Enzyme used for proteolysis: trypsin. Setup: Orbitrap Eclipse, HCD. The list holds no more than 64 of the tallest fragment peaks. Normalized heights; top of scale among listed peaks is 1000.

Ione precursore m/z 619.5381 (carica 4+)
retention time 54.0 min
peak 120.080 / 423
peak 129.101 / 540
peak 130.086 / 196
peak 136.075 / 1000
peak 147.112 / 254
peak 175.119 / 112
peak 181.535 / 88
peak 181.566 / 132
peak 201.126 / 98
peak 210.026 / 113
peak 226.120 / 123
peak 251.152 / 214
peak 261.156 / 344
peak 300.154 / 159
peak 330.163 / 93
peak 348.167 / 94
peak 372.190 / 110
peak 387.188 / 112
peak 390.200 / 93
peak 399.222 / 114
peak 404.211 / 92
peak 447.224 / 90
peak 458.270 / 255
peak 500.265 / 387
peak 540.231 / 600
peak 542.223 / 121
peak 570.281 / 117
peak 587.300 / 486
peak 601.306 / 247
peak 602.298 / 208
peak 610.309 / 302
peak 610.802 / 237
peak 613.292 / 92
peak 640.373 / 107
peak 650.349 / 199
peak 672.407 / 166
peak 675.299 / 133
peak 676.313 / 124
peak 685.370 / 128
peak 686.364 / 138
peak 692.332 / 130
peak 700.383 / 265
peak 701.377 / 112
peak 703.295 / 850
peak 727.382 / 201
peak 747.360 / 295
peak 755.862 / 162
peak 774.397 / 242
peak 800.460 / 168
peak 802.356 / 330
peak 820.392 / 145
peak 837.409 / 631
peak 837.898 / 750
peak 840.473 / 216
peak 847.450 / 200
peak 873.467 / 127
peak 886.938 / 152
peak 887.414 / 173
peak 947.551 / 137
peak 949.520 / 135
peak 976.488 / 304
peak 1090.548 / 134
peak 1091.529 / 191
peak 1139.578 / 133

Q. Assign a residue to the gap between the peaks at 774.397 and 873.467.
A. Subtraction gives 99.070, which matches the residue mass of valine (V) (99.068).

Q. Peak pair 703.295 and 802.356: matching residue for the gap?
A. With a residue mass of 99.068, valine (V) matches the gap of 99.061.

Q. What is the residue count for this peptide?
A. 21 residues.

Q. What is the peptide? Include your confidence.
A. HIDCAYVYQNEHEVGEAIQEK
P(correct): 99%

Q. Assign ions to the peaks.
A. 147.112 = y1; 404.211 = y3; 774.397 = y7; 873.467 = y8; 1139.578 = y10; 570.281 = y10^2; 755.862 = y13^2; 886.938 = y15^2; 251.152 = b2; 540.231 = b5; 703.295 = b6; 802.356 = b7; 129.101 = y1-18; 130.086 = y1-17; 387.188 = y3-17; 500.265 = y4-17; 747.360 = y13-17^2; 348.167 = b3-18; 136.075 = imm(Y)

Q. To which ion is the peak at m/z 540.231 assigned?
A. The signal at m/z 540.231 corresponds to b5, namely the first 5 residues (HIDCA), charge 1+.

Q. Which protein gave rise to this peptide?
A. Aldo-keto reductase family 1 member B10 (AKR1B10, O60218), residues 42 to 62.

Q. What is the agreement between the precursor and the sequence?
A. Error +2.4 ppm vs. calculated m/z 619.5366.